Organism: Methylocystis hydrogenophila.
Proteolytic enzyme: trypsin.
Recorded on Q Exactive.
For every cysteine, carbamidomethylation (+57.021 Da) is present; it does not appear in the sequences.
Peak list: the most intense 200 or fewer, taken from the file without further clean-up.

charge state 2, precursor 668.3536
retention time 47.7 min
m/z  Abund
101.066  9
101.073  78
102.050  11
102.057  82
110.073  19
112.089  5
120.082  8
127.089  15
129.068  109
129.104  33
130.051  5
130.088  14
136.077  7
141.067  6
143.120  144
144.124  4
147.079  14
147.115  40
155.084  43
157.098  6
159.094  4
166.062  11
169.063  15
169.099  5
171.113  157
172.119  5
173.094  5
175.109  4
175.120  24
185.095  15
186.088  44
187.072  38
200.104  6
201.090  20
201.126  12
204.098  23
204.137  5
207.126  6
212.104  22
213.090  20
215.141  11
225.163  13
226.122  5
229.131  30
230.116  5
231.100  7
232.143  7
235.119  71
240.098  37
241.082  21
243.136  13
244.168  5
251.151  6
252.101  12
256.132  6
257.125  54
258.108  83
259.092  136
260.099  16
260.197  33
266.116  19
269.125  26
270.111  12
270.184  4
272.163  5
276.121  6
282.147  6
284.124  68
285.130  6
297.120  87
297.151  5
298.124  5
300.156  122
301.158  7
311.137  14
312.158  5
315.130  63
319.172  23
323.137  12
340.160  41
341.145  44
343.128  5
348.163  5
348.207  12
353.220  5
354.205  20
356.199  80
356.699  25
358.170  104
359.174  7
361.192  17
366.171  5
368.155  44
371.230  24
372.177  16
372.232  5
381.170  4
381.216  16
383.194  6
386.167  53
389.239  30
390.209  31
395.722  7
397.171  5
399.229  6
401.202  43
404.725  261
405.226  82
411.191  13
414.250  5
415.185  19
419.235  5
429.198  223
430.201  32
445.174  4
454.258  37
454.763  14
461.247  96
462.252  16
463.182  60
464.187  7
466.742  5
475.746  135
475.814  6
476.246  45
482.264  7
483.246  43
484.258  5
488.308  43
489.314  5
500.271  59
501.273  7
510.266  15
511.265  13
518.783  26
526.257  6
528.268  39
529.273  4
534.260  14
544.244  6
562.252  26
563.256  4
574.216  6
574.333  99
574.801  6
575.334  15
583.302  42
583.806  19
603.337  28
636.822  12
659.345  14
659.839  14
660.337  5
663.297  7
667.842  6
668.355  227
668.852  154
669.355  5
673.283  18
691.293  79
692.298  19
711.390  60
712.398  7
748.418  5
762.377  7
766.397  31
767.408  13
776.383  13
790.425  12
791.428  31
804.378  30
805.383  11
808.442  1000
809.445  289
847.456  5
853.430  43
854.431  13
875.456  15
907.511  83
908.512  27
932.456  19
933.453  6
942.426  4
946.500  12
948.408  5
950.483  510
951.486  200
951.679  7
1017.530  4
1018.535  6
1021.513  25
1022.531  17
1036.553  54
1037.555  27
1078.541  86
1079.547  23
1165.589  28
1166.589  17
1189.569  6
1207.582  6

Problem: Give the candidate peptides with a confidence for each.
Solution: GLEEVPHLAASGR
Match confidence: high

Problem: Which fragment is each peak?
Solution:
y1: 175.120
y2: 232.143
y3: 319.172
y4: 390.209
y5: 461.247
y6: 574.333
y7: 711.390
y7^2: 356.199
y8: 808.442
y8^2: 404.725
y9: 907.511
y9^2: 454.258
y10: 1036.553
y10^2: 518.783
y11: 1165.589
y11^2: 583.302
b2: 171.113
b3: 300.156
b4: 429.198
b5: 528.268
b7: 762.377
b8: 875.456
b9: 946.500
b10: 1017.530
y8-18: 790.425
y8-18^2: 395.722
y10-18: 1018.535
b3-18: 282.147
b4-18: 411.191
b10-18^2: 500.271
a2: 143.120
a3: 272.163
a4: 401.202
precursor-18^2: 659.345
precursor-17^2: 659.839
precursor^2: 668.355
internal-LE-28: 215.141
internal-PH: 235.119
internal-EE-18: 241.082
internal-LE: 243.136
internal-HL: 251.151
internal-EE: 259.092
internal-LEE: 372.177
imm(H): 110.073
a2+i: 144.124
b3+i: 301.158
y7^2+i: 356.699
y8^2+i: 405.226
b4+i: 430.201
y9^2+i: 454.763
y5+i: 462.252
b5+i: 529.273
y6+i: 575.334
y11^2+i: 583.806
precursor-17^2+i: 660.337
precursor^2+i: 668.852
precursor^2+2i: 669.355
y7+i: 712.398
y8+i: 809.445
y9+i: 908.512
y10+i: 1037.555
y11+i: 1166.589

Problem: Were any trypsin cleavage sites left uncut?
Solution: None.

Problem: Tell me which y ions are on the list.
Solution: y1, y2, y3, y4, y5, y6, y7, y8, y9, y10 and y11.

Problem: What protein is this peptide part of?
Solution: Helicase (mgpS, A0A9W6GQM3, Methylocystis echinoides), residues 711 to 723 (other genes whose proteins hold it: 2).